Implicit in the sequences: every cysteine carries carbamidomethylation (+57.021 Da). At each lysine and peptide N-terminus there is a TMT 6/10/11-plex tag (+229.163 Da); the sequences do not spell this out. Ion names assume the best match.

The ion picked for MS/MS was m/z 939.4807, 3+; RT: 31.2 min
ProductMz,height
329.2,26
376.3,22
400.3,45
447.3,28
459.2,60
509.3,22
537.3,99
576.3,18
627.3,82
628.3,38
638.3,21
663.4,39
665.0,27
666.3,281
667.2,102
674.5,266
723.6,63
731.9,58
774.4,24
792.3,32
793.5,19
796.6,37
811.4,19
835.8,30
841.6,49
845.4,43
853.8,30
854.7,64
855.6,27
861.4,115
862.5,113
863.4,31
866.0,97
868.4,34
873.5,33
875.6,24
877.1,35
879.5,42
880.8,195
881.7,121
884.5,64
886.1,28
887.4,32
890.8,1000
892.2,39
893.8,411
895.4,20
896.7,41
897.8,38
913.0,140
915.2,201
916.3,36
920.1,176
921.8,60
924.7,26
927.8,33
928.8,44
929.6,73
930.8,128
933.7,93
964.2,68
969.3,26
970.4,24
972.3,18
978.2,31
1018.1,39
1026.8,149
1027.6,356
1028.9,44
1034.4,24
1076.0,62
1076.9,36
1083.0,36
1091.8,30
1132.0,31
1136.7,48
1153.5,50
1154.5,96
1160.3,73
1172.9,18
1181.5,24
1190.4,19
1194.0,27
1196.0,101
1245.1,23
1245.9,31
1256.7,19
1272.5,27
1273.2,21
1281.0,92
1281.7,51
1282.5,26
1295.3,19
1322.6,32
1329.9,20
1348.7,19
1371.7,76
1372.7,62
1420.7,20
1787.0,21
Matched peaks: 376.3 is y1; 447.3 is y2; 576.3 is y3; 663.4 is y4; 978.2 is y13²⁺; 1027.6 is y14²⁺; 1076.0 is y15²⁺; 329.2 is b1; 400.3 is b2; 537.3 is b3; 666.3 is b4; 1256.7 is b10; 1371.7 is b11; 861.4 is y6-H3PO4; 674.5 is y8-H3PO4²⁺; 731.9 is y9-H3PO4²⁺; 796.6 is y10-H3PO4²⁺; 1160.3 is y17-H3PO4²⁺; 1196.0 is y18-H3PO4²⁺; 964.2 is b14-H3PO4²⁺; 1136.7 is b17-H3PO4²⁺; 509.3 is a3; 893.8 is y11²⁺ or y12-H3PO4²⁺; 667.2 is b4+i; 1372.7 is b11+i
Ranked matches:
  VAHEPVAPPEDKES[Phospho]ESEAK (very high)
Elemental formula: C111[13C]12H198N26[15N]3O43P; Calculated mass: 2815.4250 Da; Intensity explained: 34%; Backbone bonds with an ion: 12 of 18; Protein match: Phosphatidate cytidylyltransferase 2 (CDS2, O95674); Taxon: Homo sapiens; Order not shown by the fragments: A7-E10, K12-E15

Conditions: The biological material was derived from Homo sapiens. Digested with trypsin. Mass spectrometer Orbitrap Fusion Lumos, fragmentation CID. MS2 resolution: low (0.5 m/z tolerance).